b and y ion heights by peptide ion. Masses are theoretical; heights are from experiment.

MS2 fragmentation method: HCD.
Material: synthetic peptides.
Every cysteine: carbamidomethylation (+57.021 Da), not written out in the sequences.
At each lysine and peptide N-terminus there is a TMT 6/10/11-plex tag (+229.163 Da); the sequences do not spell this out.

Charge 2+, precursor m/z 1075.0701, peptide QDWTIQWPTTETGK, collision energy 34
1. 358.23 | 21 <b1>
2. 376.28 | 13 <y1>
3. 433.30 | 21 <y2>
4. 473.26 | 76 <b2>
5. 534.34 | 30 <y3>
6. 659.34 | 22 <b3>
7. 663.39 | 11 <y4>
8. 760.38 | 39 <b4>
9. 764.44 | 11 <y5>
10. 865.48 | 7 <y6>
11. 873.47 | 32 <b5>
12. 962.54 | 100 <y7>
13. 1001.53 | 57 <b6>
14. 1148.61 | 27 <y8>
15. 1187.60 | 20 <b7>
16. 1276.67 | 10 <y9>
17. 1389.76 | 5 <y10>
18. 1490.81 | 4 <y11>
19. 1676.88 | 3 <y12>

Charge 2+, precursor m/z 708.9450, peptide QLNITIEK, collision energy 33
1. 358.23 | 100 <b1>
2. 376.28 | 63 <y1>
3. 471.31 | 52 <b2>
4. 505.32 | 44 <y2>
5. 585.36 | 58 <b3>
6. 618.40 | 28 <y3>
7. 698.44 | 48 <b4>
8. 719.45 | 75 <y4>
9. 799.49 | 23 <b5>
10. 832.53 | 19 <y5>
11. 912.57 | 15 <b6>
12. 946.58 | 32 <y6>
13. 1041.61 | 21 <b7>
14. 1059.66 | 37 <y7>

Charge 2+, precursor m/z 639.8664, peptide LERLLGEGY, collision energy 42
1. 182.08 | 100 <y1>
2. 239.10 | 73 <y2>
3. 343.25 | 49 <b1>
4. 371.24 | 15 <b4²⁺>
5. 425.17 | 2 <y4>
6. 427.79 | 10 <b5²⁺>
7. 456.30 | 17 <b6²⁺>
8. 472.30 | 61 <b2>
9. 520.82 | 46 <b7²⁺>
10. 549.33 | 20 <b8²⁺>
11. 628.40 | 12 <b3>
12. 651.33 | 5 <y6>
13. 741.48 | 7 <b4>
14. 807.44 | 41 <y7>
15. 911.59 | 7 <b6>
16. 936.48 | 29 <y8>
17. 1040.63 | 7 <b7>

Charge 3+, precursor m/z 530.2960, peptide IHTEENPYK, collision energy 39
1. 240.66 | 34 <b2²⁺>
2. 291.18 | 33 <b3²⁺>
3. 318.70 | 50 <y3²⁺>
4. 343.25 | 41 <b1>
5. 355.71 | 38 <b4²⁺>
6. 376.28 | 100 <y1>
7. 420.23 | 32 <b5²⁺>
8. 477.25 | 20 <b6²⁺>
9. 480.31 | 59 <b2>
10. 525.77 | 2 <b7²⁺>
11. 539.34 | 82 <y2>
12. 581.36 | 14 <b3>
13. 636.39 | 99 <y3>
14. 710.40 | 12 <b4>
15. 750.43 | 8 <y4>
16. 839.45 | 10 <b5>
17. 879.48 | 3 <y5>
18. 953.49 | 11 <b6>